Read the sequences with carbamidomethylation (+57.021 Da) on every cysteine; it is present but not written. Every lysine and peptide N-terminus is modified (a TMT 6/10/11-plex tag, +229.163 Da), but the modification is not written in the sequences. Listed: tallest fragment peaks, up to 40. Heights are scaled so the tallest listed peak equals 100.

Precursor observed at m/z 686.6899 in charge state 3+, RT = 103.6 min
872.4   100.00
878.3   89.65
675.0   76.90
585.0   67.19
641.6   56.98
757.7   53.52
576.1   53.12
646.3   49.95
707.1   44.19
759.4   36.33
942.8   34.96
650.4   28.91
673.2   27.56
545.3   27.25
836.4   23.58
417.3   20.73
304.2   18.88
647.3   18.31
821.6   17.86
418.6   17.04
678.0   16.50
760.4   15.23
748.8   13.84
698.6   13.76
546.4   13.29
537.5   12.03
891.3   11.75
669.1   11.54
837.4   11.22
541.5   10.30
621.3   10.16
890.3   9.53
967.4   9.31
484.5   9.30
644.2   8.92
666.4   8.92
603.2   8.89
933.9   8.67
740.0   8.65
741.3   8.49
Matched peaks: [(304.2, "y2"), (417.3, "y3"), (541.5, "b8^2+"), (545.3, "y4"), (585.0, "b9^2+"), (646.3, "y5"), (647.3, "y5 isotope"), (650.4, "b10^2+"), (673.2, "b5"), (707.1, "b11^2+"), (757.7, "b12^2+"), (759.4, "y6"), (760.4, "y6 isotope"), (821.6, "b13^2+"), (836.4, "b6"), (837.4, "b6 isotope"), (872.4, "y7-18"), (878.3, "b14^2+"), (890.3, "y7"), (942.8, "b15^2+"), (967.4, "b7")]
Match: SLSGVYMNSMLTQIER
Conf.: 99%
Formula: C85[13C]4H149N22[15N]O28S2; Theoretical neutral mass: 2057.0488 Da; Mass error: -0.5 ppm; From protein: Solute carrier organic anion transporter family member 1A1 (Slco1a1, Q9QXZ6); Residues: 34-49; Taxon: Mus musculus; Neutral mass: 2057.048 Da; Stretches of unproven order: S1-V5

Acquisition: Source organism: Mus musculus. Sample conditions: material: liver; strain: Collaborative Cross inbred strains (mixed); mixed: 10 Collaborative Cross mice of both sexes plus pooled reference channel. Enzyme: trypsin. Precursors were fragmented using CID; instrument: Orbitrap Fusion Lumos. Fragments were measured at unit resolution, so match them within 0.5 m/z.